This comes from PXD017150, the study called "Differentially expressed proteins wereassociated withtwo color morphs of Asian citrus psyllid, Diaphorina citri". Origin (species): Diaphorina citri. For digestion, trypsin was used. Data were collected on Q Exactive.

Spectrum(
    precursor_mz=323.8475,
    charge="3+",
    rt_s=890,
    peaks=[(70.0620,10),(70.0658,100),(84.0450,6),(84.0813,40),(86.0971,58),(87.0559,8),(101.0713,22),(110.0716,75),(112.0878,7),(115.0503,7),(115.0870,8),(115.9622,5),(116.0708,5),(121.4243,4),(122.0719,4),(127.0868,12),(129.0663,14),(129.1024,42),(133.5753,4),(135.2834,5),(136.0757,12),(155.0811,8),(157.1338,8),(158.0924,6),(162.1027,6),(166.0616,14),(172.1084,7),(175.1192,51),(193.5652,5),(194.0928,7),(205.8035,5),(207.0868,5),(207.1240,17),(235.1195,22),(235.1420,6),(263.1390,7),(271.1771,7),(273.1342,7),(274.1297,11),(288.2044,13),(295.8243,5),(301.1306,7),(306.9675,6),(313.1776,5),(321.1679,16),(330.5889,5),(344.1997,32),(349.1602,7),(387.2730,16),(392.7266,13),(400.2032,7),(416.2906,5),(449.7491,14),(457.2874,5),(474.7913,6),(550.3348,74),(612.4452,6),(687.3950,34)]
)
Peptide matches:
* AGGPHYVLR (prob. 0.99)
Calculated monoisotopic mass: 968.5192 Da | Mass error: +1.5 ppm | Protein match: L-glutamate gamma-semialdehyde dehydrogenase (LOC103514504, A0A3Q0J968) | Location: 512-520 | Organism: Diaphorina citri | Neutral mass: 968.521 Da
Interpreted peaks:
  70.0658 immonium P
  86.0971 immonium L/I
  87.0559 int GG-CO
  101.0713 a2
  110.0716 immonium H
  112.0878 immonium R-NH3
  115.0503 int GG
  127.0868 int GP-CO
  129.0663 b2
  136.0757 immonium Y
  155.0811 int GP
  158.0924 a3
  175.1192 y1
  207.1240 int PH-CO
  235.1195 int PH
  263.1390 int YV
  271.1771 y2-NH3
  273.1342 int HY-CO
  288.2044 y2
  301.1306 int HY
  344.1997 y5^2+
  349.1602 int GGPH
  387.2730 y3
  392.7266 y6^2+
  449.7491 y8^2+
  550.3348 y4
  687.3950 y5